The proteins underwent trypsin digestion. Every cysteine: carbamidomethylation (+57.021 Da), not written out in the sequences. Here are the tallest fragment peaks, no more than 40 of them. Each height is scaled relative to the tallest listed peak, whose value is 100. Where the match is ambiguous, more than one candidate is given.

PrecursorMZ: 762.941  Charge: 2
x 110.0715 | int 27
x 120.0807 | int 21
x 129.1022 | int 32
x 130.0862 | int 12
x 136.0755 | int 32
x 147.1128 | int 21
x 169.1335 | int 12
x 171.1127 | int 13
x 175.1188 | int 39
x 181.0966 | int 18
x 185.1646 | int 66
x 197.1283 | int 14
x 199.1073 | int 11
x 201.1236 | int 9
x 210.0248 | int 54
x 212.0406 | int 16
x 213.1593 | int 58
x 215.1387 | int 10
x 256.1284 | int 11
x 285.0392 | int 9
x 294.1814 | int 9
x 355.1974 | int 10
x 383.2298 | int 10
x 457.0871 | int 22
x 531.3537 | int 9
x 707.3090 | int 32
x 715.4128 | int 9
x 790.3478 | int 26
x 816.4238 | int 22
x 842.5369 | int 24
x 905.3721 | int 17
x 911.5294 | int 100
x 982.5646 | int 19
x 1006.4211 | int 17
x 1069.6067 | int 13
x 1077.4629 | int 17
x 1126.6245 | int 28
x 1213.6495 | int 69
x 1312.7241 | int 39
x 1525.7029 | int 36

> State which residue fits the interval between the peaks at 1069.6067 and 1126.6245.
The residue mass of glycine (G) is 57.0215, which matches the gap of 57.0178.

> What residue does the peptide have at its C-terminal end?
That is arginine (R).

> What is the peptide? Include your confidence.
VIVSGSAPVANEILR (firm)

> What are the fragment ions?
175.1188: y1; 715.4128: y6; 911.5294: y8; 982.5646: y9; 1069.6067: y10; 1126.6245: y11; 1213.6495: y12; 1312.7241: y13; 213.1593: b2; 185.1646: a2; 169.1335: int(PV-CO); 171.1127: int(VA); 197.1283: int(PV); 256.1284: int(SAP); 355.1974: int(SAPV)

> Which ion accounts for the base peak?
The ion y8 gives the peak at m/z 911.5294; it corresponds to the last 8 residues (PVANEILR), charge 1+.

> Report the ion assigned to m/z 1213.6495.
The peak at m/z 1213.6495 comes from y12, that is, the last 12 residues (SGSAPVANEILR), charge 1+.

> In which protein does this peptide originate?
long-chain-fatty-acid--CoA ligase (A0A3Q0KRY0), residues 404 to 418.

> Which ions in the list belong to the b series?
b2.